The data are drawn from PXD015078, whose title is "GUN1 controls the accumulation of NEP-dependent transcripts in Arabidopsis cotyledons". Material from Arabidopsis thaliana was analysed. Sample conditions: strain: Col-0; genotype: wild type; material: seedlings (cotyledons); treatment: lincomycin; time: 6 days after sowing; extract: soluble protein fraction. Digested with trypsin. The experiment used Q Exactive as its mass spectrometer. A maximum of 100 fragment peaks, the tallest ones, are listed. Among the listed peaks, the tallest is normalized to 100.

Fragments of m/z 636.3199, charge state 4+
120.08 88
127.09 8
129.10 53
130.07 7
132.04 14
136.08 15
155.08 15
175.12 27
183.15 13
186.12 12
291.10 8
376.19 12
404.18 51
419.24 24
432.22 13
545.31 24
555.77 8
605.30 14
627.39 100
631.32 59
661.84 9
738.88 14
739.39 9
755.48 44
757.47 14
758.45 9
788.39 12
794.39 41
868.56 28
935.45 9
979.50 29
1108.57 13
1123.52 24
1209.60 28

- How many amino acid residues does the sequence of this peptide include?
  Length: 21 residues.

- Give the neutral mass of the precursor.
  First m/z − 1.00728, then × 4: 2541.250 Da.

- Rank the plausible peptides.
  IFFHGWFMGPLTEGKYPDIMR (prob. 99%)

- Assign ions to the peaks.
  y1 = 175.12; y3 = 419.24; y5 = 631.32; y6 = 794.39; y8 = 979.50; y10 = 1209.60; y10²⁺ = 605.30; y11²⁺ = 661.84; y13²⁺ = 738.88; b6 = 788.39; b7 = 935.45; b9 = 1123.52; int. GP-CO = 127.09; int. GP = 155.08; int. GK = 186.12; immonium F = 120.08; immonium Y = 136.08

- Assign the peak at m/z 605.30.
  The peak at m/z 605.30 is y10²⁺: the last 10 residues (TEGKYPDIMR), charge 2+.